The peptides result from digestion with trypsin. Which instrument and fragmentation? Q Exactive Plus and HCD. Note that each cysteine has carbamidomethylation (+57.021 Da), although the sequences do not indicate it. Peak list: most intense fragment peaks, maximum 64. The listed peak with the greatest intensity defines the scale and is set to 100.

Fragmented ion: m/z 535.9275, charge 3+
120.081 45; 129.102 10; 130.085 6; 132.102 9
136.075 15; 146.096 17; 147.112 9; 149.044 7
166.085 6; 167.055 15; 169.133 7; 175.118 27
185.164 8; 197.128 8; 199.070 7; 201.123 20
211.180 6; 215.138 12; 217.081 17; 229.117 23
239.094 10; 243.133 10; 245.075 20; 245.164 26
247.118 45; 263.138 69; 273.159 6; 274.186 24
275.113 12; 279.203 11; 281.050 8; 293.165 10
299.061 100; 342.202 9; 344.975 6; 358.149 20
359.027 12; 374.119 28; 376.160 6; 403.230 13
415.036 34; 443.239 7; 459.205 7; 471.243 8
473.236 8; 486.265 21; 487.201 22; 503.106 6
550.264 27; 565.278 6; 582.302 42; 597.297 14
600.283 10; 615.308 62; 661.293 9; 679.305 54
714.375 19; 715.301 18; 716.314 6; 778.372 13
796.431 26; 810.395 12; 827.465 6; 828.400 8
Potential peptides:
1. DEELLDLVEM[+15.9949]EVR | 0.99
Calculated mass: 1604.7604 Da | Explained intensity: 34% | Measured neutral mass: 1604.761 Da | Stretches of unproven order: D1-E2, D6-L7
Interpreted peaks:
m/z 615.308: y5-CH4SO
m/z 679.305: y5
m/z 374.119: b3
m/z 550.264: y4
m/z 175.118: y1
m/z 274.186: y2
m/z 487.201: b4
m/z 486.265: y4-CH4SO
m/z 245.075: b2
m/z 714.375: y6-CH4SO
m/z 217.081: a2
m/z 778.372: y6
m/z 403.230: y3
m/z 600.283: b5
m/z 661.293: y5-H2O
m/z 342.202: internal-LLD
m/z 471.243: internal-ELLD
m/z 828.400: b7
m/z 459.205: a4